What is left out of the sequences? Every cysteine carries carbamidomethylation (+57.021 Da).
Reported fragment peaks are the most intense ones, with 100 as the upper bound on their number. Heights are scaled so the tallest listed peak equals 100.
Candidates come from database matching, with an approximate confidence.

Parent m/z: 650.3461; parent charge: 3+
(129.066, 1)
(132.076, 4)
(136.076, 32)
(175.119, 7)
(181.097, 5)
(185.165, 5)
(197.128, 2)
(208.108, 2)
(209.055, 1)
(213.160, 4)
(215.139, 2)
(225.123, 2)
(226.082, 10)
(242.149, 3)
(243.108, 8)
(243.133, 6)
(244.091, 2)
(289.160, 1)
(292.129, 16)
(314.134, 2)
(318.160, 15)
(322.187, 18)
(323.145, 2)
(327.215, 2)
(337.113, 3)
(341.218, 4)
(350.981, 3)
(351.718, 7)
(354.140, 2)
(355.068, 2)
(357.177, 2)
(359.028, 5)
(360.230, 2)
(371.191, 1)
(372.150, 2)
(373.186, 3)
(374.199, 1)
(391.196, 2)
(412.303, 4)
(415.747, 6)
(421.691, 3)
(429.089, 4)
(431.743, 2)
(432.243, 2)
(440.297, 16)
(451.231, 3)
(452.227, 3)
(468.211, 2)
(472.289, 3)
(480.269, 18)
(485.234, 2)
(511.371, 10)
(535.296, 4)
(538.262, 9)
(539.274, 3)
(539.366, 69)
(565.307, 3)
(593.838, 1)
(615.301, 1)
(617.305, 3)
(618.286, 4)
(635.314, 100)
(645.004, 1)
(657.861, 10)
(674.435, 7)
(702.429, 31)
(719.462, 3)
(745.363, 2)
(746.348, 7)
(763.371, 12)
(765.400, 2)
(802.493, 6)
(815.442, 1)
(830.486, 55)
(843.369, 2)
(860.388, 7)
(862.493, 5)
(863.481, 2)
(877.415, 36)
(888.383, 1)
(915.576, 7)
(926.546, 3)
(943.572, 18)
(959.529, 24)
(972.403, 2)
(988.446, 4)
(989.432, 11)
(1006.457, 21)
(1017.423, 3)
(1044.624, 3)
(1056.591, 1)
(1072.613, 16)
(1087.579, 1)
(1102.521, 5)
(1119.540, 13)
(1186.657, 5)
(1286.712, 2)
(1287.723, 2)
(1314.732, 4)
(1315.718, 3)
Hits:
* RGLIVYQLENQPSEFR	99%
Monoisotopic mass: 1948.0167 Da; Precursor error: -0.1 ppm; Matched intensity: 82%; Source protein: mRNA export factor RAE1 (RAE1, P78406); Residues: 190-205; Neutral mass: 1948.016 Da; Residues the ladder does not order: R1-L3
Fragment matches: [(635.314, "y_5"), (539.366, "b_5"), (830.486, "b_7"), (877.415, "y_7"), (136.076, "Imm-Y"), (702.429, "b_6"), (1006.457, "y_8"), (322.187, "y_2"), (943.572, "b_8"), (1072.613, "b_9"), (440.297, "b_4"), (292.129, "int. YQ"), (318.160, "y_5 2+"), (1119.540, "y_9"), (763.371, "y_6"), (989.432, "y_8-NH3"), (657.861, "b_11 2+"), (226.082, "int. EN-H2O"), (511.371, "a_5"), (538.262, "y_4"), (243.108, "int. NQ"), (860.388, "y_7-NH3"), (351.718, "b_6 2+"), (915.576, "a_8"), (746.348, "y_6-NH3"), (674.435, "a_6"), (175.119, "y_1"), (802.493, "a_7"), (415.747, "b_7 2+"), (243.133, "int. LE"), (185.165, "int. IV-CO"), (1186.657, "b_10"), (1102.521, "y_9-NH3"), (213.160, "int. IV"), (412.303, "a_4"), (618.286, "y_5-NH3"), (988.446, "y_8-H2O"), (451.231, "y_3"), (472.289, "b_8 2+"), (1044.624, "a_9"), (373.186, "y_6-H2O 2+"), (242.149, "int. QL"), (617.305, "y_5-H2O"), (926.546, "b_8-NH3"), (357.177, "int. LEN"), (391.196, "int. VYQ"), (215.139, "int. LE-CO"), (244.091, "int. EN"), (327.215, "b_3"), (745.363, "y_6-H2O"), (225.123, "int. LE-H2O"), (485.234, "int. QLEN"), (354.140, "int. ENQ-H2O"), (372.150, "int. ENQ"), (314.134, "int. PSE"), (371.191, "int. QLE"), (593.838, "b_10 2+"), (615.301, "y_10-H2O 2+")]

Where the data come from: The sample comes from Homo sapiens. Fragment ions were generated by HCD.